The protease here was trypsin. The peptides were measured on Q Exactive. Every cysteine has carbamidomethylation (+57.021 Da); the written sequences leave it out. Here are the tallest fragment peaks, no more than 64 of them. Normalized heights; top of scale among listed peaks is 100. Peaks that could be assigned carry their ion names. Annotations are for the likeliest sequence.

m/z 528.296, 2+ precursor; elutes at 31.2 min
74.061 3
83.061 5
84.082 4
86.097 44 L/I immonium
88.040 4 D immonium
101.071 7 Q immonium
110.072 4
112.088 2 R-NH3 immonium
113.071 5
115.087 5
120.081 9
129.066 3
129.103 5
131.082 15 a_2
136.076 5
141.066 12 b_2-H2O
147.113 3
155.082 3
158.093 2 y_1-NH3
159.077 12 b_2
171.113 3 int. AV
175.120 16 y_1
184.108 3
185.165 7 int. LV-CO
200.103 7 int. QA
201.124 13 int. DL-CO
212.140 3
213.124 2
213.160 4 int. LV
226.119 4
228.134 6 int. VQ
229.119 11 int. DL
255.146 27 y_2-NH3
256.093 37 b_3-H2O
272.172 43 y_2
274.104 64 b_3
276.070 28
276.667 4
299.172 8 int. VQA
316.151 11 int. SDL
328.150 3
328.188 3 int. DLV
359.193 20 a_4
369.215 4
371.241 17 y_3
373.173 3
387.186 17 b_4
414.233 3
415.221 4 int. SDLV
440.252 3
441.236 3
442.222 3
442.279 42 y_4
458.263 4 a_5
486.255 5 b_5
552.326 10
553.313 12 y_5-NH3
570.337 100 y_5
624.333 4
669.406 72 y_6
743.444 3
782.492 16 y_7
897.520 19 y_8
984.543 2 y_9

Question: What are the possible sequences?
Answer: ASDLVQAVPR
Confidence: confident

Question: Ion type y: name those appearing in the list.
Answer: y1, y2, y3, y4, y5, y6, y7, y8 and y9.

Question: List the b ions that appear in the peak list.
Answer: b2, b3, b4 and b5.

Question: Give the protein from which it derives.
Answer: Mitochondrial glycine transporter (FUG_LOCUS580656, A0A4E9ENW0, Gibberella zeae), residues 85 to 94.